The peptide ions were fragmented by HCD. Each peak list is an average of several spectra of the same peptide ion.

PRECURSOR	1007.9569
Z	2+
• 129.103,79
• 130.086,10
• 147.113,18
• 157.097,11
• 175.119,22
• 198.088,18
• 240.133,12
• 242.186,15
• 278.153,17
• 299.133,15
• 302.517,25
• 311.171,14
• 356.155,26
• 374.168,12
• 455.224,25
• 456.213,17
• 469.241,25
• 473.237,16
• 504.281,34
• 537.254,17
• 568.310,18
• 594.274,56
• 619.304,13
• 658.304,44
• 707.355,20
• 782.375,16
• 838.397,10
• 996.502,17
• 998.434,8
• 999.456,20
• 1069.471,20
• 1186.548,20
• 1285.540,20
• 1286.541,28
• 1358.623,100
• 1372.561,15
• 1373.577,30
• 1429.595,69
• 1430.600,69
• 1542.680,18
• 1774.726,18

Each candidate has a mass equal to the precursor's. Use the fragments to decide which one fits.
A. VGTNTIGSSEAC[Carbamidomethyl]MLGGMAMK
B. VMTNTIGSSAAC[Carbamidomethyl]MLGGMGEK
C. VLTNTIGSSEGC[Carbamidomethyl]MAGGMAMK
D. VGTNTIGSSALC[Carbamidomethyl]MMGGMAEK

Option A, VGTNTIGSSEAC[Carbamidomethyl]MLGGMAMK.

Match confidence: 0.99
Ion assignments: 147.11 = y1 | 278.15 = y2 | 537.25 = y5 | 594.27 = y6 | 707.36 = y7 | 838.40 = y8 | 998.43 = y9 | 1069.47 = y10 | 1285.54 = y12 | 1372.56 = y13 | 1429.60 = y14 | 1542.68 = y15 | 157.10 = b2 | 473.24 = b5 | 130.09 = y1-NH3 | 240.13 = b3-H2O | 455.22 = b5-H2O | 456.21 = b5-NH3 | 568.31 = b6-H2O | 129.10 = a2 | 999.46 = prec-NH3^2 | 374.17 = int(GTNT) | 1286.54 = y12 M+1 | 1430.60 = y14 M+1